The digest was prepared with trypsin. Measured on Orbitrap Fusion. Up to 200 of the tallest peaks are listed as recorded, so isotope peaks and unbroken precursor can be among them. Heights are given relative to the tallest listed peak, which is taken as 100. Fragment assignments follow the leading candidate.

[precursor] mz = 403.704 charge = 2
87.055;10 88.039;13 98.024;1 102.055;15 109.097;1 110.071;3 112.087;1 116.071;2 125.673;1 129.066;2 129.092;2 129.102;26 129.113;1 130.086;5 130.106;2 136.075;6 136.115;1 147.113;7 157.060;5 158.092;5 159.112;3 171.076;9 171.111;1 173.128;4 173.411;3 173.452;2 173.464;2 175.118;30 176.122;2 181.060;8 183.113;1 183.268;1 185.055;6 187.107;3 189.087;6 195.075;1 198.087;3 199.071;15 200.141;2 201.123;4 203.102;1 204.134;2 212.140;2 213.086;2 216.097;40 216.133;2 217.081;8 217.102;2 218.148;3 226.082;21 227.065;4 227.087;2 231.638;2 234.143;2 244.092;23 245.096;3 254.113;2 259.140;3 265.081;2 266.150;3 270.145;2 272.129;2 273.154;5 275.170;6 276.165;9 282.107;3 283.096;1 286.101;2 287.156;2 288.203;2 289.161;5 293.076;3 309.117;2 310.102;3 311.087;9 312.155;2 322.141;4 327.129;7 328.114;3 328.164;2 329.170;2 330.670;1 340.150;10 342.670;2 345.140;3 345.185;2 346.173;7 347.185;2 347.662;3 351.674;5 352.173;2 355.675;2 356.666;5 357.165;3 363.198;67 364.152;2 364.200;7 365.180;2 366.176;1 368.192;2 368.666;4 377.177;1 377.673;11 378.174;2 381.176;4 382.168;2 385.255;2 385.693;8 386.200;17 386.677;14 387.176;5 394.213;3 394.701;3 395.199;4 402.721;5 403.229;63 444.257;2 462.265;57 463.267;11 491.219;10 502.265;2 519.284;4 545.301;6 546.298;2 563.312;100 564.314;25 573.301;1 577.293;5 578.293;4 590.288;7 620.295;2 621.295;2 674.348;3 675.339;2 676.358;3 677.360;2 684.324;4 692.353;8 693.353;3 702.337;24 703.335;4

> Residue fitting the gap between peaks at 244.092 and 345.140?
That is a gap of 101.048, so it matches threonine (T) (residue mass 101.048).

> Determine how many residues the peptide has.
It contains 7 residues.

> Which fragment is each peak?
- 87.055: a1
- 102.055: immonium E
- 112.087: immonium R-NH3
- 129.113: immonium R
- 158.092: y1-NH3
- 159.112: int VS-CO
- 171.076: int ST-H2O
- 173.128: int TV-CO
- 175.118: y1
- 176.122: y1 iso1
- 183.113: int TV-H2O
- 187.107: int VS
- 189.087: int ST
- 201.123: int TV
- 216.097: a2
- 217.102: a2 iso1
- 226.082: b2-H2O
- 227.065: b2-NH3
- 227.087: b2-H2O iso1
- 231.638: y4++
- 244.092: b2
- 245.096: b2 iso1
- 259.140: y2-NH3
- 273.154: y5-H2O++
- 276.165: y2
- 327.129: b3-H2O
- 328.114: b3-NH3
- 345.140: b3
- 345.185: y3-H2O
- 346.173: y3-NH3
- 363.198: y3
- 364.200: y3 iso1
- 394.701: parent-H2O++
- 444.257: y4-H2O
- 462.265: y4
- 463.267: y4 iso1
- 545.301: y5-H2O
- 563.312: y5
- 564.314: y5 iso1
- 674.348: y6-H2O
- 692.353: y6
- 693.353: y6 iso1

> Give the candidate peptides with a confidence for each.
1. NETVSTR	confident

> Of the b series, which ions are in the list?
b2 and b3.

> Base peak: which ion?
m/z 563.312 represents y5, namely the last 5 residues (TVSTR), charge 1+.

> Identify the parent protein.
Putative TIGR00299 family protein (CLOSTASPAR_05203, C0D7F6, [Clostridium] asparagiforme), residues 244 to 250.

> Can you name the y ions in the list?
y1, y2, y3, y4, y5 and y6.